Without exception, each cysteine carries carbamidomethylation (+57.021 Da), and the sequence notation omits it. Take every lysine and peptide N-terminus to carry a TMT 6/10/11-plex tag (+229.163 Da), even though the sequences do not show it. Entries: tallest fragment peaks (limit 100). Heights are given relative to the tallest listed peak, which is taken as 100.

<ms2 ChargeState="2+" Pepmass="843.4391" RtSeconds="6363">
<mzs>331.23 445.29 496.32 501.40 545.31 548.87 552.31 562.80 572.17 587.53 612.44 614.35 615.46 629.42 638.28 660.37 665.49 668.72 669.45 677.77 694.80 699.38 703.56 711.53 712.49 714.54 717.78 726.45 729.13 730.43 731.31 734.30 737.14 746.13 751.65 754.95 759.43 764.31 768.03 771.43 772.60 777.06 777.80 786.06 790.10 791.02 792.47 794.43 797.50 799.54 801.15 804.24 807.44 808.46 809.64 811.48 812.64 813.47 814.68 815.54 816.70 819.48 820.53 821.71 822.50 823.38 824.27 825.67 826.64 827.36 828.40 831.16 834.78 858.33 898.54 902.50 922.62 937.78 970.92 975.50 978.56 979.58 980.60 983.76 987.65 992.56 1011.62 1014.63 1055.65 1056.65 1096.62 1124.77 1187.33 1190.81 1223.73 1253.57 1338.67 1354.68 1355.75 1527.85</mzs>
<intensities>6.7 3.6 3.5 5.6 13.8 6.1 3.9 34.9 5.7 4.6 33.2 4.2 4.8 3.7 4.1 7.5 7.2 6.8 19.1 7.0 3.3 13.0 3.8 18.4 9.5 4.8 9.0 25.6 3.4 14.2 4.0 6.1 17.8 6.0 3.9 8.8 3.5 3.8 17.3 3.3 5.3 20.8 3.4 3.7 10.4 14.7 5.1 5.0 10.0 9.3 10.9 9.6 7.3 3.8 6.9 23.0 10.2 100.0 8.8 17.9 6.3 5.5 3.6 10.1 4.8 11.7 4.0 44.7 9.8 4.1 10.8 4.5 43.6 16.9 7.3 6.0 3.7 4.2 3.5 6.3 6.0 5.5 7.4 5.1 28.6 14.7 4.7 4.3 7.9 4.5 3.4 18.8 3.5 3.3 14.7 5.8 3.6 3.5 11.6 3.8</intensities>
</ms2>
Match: TPALVFEHVNNTD
Chance of being right: 99%
Molecular formula: C72[13C]4H117N18[15N]O24
Mass error: +0.8 ppm
Matched intensity: 35%
Backbone bonds with an ion: 9 of 12
Peptide ends: one end was not made by the enzyme
Ions assigned:
699.38: y6
828.40: y7 +E
975.50: y8 +F
1355.75: y12
612.44: b4
711.53: b5 +V
987.65: b7 +FE
1124.77: b8 +H
562.80: b8²⁺
1223.73: b9 +V
726.45: b11²⁺ +NN
777.06: b12²⁺ +T
445.29: y4-H2O
545.31: y5-NH3
811.48: y7-NH3
1338.67: y12-NH3
669.45: b10²⁺ or y12-H2O²⁺
834.78: p-H2O²⁺
712.49: b5 13C
812.64: y7-NH3 13C

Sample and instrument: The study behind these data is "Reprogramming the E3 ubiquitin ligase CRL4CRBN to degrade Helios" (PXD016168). Sample source (organism): Homo sapiens. Experimental condition: run type: fraction series; strain: Jurkat; material: cells; health: T-cell acute lymphoblastic leukemia cell line; time: 4 hours; tmt channels: vehicle (DMSO) x3, ALV1 1 µM, ALV2 1 µM; fraction: 21. Cleavage enzyme: trypsin. Tandem mass spectra were obtained on Orbitrap Fusion Lumos by means of CID fragmentation. Fragment tolerance: 0.5 m/z.